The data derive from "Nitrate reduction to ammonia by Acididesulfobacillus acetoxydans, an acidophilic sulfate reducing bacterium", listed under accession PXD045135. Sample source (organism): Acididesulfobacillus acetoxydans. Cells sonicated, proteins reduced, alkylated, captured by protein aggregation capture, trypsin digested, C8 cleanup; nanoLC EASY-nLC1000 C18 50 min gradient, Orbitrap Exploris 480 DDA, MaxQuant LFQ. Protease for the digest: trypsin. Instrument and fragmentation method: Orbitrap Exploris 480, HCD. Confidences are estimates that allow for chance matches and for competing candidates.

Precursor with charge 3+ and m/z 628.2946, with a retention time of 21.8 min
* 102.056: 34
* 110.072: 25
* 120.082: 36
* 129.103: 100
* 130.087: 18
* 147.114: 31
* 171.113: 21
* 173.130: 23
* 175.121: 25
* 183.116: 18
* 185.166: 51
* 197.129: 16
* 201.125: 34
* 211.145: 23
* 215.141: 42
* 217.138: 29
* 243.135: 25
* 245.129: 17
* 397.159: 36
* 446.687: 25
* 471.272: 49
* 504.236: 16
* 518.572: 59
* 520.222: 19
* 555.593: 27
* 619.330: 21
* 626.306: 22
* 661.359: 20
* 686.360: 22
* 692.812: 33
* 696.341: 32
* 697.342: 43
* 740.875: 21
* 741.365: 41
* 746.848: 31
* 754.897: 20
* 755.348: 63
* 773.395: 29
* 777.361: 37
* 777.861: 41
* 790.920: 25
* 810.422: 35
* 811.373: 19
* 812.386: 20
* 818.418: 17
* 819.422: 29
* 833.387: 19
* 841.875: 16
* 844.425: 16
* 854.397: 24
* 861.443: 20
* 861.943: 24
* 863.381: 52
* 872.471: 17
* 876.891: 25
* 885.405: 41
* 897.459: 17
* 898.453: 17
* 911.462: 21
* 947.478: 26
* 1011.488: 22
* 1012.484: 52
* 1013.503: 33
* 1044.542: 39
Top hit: LSEPAQEVFASNTPAQR with a calcium ion in place of two protons (+37.947 Da) (unlocalised)
Estimated confidence: fairly confident, 90%
Protein: Sulphite reductase, subunit A (DEACI_4025, A0A8S0WIA2)
Position in protein: 341-357
Observed mass: 1881.862 Da
Annotation: {"102.056": "imm E", "120.082": "imm F", "173.130": "a2", "175.121": "y1", "183.116": "b2-18", "201.125": "b2", "471.272": "y4", "518.572": "y14^3", "626.306": "b6", "686.360": "y6", "773.395": "y7", "777.361": "y14^2", "777.861": "y14^2+i", "841.875": "y15^2", "844.425": "y8", "876.891": "y16-17^2", "885.405": "y16^2"}